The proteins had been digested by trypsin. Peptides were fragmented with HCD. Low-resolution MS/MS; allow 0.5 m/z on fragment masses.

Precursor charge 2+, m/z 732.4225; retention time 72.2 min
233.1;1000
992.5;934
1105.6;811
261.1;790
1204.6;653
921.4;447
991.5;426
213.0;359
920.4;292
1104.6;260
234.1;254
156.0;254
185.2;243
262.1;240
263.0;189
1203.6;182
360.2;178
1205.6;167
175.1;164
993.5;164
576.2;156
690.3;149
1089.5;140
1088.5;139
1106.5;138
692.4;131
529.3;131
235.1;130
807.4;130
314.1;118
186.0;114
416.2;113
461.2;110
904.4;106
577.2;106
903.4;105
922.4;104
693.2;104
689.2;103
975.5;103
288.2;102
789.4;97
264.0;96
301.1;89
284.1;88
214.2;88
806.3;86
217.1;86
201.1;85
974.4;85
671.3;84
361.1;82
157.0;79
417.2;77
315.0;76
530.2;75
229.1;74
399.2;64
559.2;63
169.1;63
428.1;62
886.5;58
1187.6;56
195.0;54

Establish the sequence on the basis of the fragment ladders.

With a charge of 2+, the precursor at m/z 732.4225 amounts to 1462.830 Da as a neutral molecule.

y series, C-terminal end first, starting from the mass of water plus a proton (19.018):
y1 175.1: +156.1 = R
y2 288.2: +113.1 = L/I
y3 416.2: +128.0 = K/Q
y4 529.3: +113.1 = L/I
y5 692.4: +163.1 = Y
y6 806.3: +113.9 = N
y7 920.4: +114.1 = N
y8 991.5: +71.1 = A
y9 1104.6: +113.1 = L/I
y10 1203.6: +99.0 = V
Interval from the last y ion to the full peptide (MH+): 260.2 = possibly E + M, or F + L/I, or L/I + M(+15.99), or P + Y

b series, reading in from the N-terminus, initial value a proton (1.007):
b2 261.1: +260.1 = possibly E + M, or F + L/I, or L/I + M(+15.99), or P + Y
b3 360.2: +99.1 = V

Reading, N- to C-terminus: <gap 260.1>VLANNYL(K/Q)LR (unresolved stretches are given as masses). L is written for L/I.

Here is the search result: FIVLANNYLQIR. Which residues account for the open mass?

260.1 = FI (calculated 260.152)
Total: 1462.830 Da calculated, 1462.830 Da from the precursor.

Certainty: very strong, 99%
Annotation:
ion	m/z
y1	175.1
y2	288.2
y3	416.2
y4	529.3
y5	692.4
y6	806.3
y7	920.4
y8	991.5
y9	1104.6
y10	1203.6
b2	261.1
b3	360.2
y3-NH3	399.2
a2	233.1